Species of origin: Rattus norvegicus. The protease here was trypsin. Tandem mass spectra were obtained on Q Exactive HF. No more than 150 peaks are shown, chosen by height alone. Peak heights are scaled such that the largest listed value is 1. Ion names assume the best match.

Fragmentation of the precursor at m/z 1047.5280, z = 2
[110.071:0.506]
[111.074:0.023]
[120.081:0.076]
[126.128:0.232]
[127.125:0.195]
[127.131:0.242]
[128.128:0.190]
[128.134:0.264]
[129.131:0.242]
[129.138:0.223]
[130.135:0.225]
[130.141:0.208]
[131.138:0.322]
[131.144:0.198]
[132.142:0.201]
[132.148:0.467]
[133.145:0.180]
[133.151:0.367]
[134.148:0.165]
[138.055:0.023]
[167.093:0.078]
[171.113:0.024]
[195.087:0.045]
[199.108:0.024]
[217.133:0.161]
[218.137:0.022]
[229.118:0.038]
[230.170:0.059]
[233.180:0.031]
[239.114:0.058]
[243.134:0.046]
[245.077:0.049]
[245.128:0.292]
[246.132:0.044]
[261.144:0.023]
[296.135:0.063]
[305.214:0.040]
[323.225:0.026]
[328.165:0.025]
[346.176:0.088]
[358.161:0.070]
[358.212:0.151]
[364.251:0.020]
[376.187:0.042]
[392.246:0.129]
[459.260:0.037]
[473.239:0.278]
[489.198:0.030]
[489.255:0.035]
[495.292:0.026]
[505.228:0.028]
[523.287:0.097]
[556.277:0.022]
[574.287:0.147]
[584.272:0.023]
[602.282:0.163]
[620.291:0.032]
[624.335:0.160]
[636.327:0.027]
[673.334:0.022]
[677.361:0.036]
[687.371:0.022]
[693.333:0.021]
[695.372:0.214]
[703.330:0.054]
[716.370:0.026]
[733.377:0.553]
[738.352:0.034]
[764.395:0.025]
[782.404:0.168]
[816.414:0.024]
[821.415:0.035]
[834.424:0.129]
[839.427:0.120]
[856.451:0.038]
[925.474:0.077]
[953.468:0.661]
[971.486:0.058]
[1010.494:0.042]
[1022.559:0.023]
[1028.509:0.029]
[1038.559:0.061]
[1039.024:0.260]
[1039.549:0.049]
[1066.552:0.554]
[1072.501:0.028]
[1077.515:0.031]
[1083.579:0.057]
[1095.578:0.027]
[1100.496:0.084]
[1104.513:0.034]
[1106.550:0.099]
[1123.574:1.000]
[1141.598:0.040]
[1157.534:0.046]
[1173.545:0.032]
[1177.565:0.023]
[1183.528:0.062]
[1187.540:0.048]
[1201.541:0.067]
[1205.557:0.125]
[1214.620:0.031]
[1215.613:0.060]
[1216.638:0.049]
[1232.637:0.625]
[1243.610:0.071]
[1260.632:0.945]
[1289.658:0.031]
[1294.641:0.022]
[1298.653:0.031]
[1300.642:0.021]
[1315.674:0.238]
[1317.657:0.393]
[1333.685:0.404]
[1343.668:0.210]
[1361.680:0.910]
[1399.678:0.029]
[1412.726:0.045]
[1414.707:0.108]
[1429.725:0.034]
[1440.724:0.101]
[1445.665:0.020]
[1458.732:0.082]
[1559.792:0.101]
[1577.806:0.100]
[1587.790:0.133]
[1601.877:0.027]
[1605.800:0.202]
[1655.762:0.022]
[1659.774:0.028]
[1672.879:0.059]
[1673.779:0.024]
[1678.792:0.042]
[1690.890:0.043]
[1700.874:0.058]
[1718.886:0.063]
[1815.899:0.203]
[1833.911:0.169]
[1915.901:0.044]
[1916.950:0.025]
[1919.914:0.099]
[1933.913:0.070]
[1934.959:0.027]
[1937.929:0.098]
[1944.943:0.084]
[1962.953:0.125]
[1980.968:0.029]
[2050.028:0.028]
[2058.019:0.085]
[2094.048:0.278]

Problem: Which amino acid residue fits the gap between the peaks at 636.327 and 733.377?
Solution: Peak-to-peak difference 97.050; matches proline (P), residue mass 97.053.

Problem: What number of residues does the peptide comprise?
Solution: Length: 17 residues.

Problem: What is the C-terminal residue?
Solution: L/I = leucine or isoleucine.

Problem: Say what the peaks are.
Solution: 261.144 y2, 489.255 y4, 636.327 y5, 733.377 y6, 834.424 y7, 971.486 y8, 1028.509 y9, 1141.598 y10, 1399.678 y13, 392.246 b1, 523.287 b2, 624.335 b3, 695.372 b4, 782.404 b5, 839.427 b6, 953.468 b7, 1066.552 b8, 1123.574 b9, 1260.632 b10, 1361.680 b11, 1458.732 b12, 1605.800 b13, 1718.886 b14, 1833.911 b15, 1962.953 b16, 243.134 y2-H2O, 358.161 y3-H2O, 816.414 y7-H2O, 1010.494 y9-H2O, 1294.641 y12-H2O, 677.361 b4-H2O, 764.395 b5-H2O, 821.415 b6-H2O, 1106.550 b9-NH3, 1243.610 b10-NH3, 1343.668 b11-H2O, 1440.724 b12-H2O, 1587.790 b13-H2O, 1700.874 b14-H2O, 1815.899 b15-H2O, 1944.943 b16-H2O, 364.251 a1, 495.292 a2, 925.474 a7, 1038.559 a8, 1095.578 a9, 1232.637 a10, 1333.685 a11, 1577.806 a13, 1690.890 a14, 1934.959 a16, 1039.024 p-NH3^2+, 2094.048 p, 167.093 internal-GH-CO, 171.113 internal-LG, 195.087 internal-GH, 199.108 internal-TP, 217.133 internal-PF-CO, 229.118 internal-LD, 239.114 internal-HT, 245.077 internal-DE, 245.128 internal-PF, 296.135 internal-GHT, 328.165 internal-TPF-H2O, 346.176 internal-TPF, 358.212 internal-PFL, 376.187 internal-FLD, 459.260 internal-TPFL, 473.239 internal-PFLD, 505.228 internal-FLDE, 602.282 internal-PFLDE, 110.071 immonium H, 120.081 immonium F, 305.214 intact tag, 126.128 tag reporter, 127.125 tag reporter, 127.131 tag reporter, 128.128 tag reporter, 128.134 tag reporter, 129.131 tag reporter, 129.138 tag reporter, 130.135 tag reporter, 130.141 tag reporter, 131.138 tag reporter, 131.144 tag reporter, 132.142 tag reporter, 132.148 tag reporter, 133.145 tag reporter, 133.151 tag reporter, 134.148 tag reporter, 111.074 immonium H isotope, 218.137 internal-PF-CO isotope, 246.132 internal-PF isotope

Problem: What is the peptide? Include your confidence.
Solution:
* (tmtpro)-SMTASGNLGHTPFLDEL, probability 99%

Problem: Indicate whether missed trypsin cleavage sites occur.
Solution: There are none.

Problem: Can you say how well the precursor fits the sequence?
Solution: Theoretical m/z = 1047.5285, thus error = -0.5 ppm.